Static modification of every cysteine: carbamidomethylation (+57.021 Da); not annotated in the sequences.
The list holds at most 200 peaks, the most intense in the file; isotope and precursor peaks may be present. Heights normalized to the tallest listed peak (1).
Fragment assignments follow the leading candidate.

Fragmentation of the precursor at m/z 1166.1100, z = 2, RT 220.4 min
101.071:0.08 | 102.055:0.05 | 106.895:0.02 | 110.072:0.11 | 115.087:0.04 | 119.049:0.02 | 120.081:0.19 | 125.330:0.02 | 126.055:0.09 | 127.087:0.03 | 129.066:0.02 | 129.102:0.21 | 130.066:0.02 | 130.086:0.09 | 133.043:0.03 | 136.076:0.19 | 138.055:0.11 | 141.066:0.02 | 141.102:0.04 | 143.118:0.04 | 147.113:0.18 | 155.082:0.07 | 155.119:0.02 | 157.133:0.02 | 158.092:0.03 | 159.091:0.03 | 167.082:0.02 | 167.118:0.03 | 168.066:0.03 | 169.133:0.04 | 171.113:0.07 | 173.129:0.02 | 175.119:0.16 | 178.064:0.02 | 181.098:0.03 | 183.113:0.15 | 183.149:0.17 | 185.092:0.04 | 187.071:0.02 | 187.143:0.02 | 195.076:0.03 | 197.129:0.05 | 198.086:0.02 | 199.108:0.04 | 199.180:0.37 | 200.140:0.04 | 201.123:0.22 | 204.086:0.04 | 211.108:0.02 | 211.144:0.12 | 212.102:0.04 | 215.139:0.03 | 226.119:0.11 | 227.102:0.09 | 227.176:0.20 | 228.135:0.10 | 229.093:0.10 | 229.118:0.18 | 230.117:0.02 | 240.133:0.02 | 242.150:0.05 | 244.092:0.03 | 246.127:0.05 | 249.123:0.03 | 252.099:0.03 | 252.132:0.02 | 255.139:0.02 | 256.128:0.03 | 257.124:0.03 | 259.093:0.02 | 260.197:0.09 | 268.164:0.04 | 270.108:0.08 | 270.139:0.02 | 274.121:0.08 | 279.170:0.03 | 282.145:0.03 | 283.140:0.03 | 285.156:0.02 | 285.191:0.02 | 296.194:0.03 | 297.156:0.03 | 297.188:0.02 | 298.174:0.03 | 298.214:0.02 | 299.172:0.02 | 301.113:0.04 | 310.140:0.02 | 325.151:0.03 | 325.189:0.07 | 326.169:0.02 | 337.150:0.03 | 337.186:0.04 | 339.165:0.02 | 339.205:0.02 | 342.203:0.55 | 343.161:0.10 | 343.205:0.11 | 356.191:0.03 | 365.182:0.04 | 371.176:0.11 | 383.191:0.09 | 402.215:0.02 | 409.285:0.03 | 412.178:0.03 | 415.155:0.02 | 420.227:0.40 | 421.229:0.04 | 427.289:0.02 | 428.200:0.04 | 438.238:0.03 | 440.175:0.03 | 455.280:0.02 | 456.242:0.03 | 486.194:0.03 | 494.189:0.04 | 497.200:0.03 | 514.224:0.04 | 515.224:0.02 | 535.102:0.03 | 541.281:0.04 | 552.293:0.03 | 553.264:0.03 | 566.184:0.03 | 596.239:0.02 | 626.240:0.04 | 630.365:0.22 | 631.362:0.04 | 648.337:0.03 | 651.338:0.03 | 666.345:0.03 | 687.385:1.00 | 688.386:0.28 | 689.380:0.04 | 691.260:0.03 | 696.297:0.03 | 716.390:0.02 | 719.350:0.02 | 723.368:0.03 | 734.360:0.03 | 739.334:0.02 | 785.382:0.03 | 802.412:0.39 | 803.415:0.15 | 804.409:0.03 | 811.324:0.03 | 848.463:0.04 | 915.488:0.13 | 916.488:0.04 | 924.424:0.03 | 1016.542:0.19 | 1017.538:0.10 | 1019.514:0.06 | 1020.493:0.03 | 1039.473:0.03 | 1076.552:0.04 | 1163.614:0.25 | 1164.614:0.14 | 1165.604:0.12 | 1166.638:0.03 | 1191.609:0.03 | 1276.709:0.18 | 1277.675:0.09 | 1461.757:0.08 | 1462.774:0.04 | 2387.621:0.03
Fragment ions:
m/z 147.113: y1+
m/z 260.197: y2+
m/z 420.227: y3+
m/z 630.365: y5+
m/z 687.385: y6+
m/z 802.412: y7+
m/z 915.488: y8+
m/z 1016.542: y9+
m/z 1163.614: y10+
m/z 1276.709: y11+
m/z 227.176: b2+
m/z 342.203: b3+
m/z 455.280: b4+
m/z 129.102: y1-H2O+
m/z 130.086: y1-NH3+
m/z 402.215: y3-H2O+
m/z 785.382: y7-NH3+
m/z 666.345: b6-NH3+
m/z 723.368: b7-NH3+
m/z 199.180: a2+
m/z 427.289: a4+
m/z 1165.604: precursor++
m/z 127.087: internal GP-CO
m/z 155.082: internal GP
m/z 183.149: internal PL-CO
m/z 187.071: internal GE
m/z 187.143: internal TI-CO
m/z 197.129: internal TI-H2O
m/z 200.140: internal LN-CO
m/z 201.123: internal ID-CO
m/z 211.144: internal PL
m/z 215.139: internal TI
m/z 228.135: internal LN
m/z 229.093: internal NN
m/z 229.118: internal ID
m/z 242.150: internal QI
m/z 244.092: internal GEG
m/z 246.127: internal LC-CO
m/z 249.123: internal FT
m/z 268.164: internal GPL
m/z 270.108: internal DGP
m/z 274.121: internal LC
m/z 299.172: internal GQI
m/z 301.113: internal NGE
m/z 343.161: internal DLN
m/z 371.176: internal PLC
m/z 383.191: internal IDGP
m/z 415.155: internal NNGE
m/z 456.242: internal IDLN
m/z 101.071: imm(Q)
m/z 102.055: imm(E)
m/z 120.081: imm(F)
m/z 133.043: imm(C(cam))
m/z 343.205: b3+ isotope
m/z 421.229: y3+ isotope
m/z 688.386: y6+ isotope
m/z 803.415: y7+ isotope
m/z 916.488: y8+ isotope
m/z 1017.538: y9+ isotope
m/z 1164.614: y10+ isotope
Top hit: LIDLNNGEGQIFTIDGPLCLK at M+1
Reliability: 0.90
Next best: n/a
Modified residues: only the fixed ones
Protein: Integrator complex subunit 14 (INTS14, Q96SY0)
Location: 175-195
Species: Homo sapiens
Measured neutral mass: 2330.205 Da (M+1 peak)
Residues whose order the peaks leave open: N5-Q10, P17-L18

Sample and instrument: The sample analysed here came from Homo sapiens. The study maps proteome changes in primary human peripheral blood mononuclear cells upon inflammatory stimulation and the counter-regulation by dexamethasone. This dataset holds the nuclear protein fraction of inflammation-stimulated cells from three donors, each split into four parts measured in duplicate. Conditions of this sample: material: peripheral blood mononuclear cells; treatment: inflammatory stimulation; extract: nuclear proteins; method: Q Exactive LC-MS/MS. Proteins were cut into peptides with trypsin. Fragmentation type: HCD.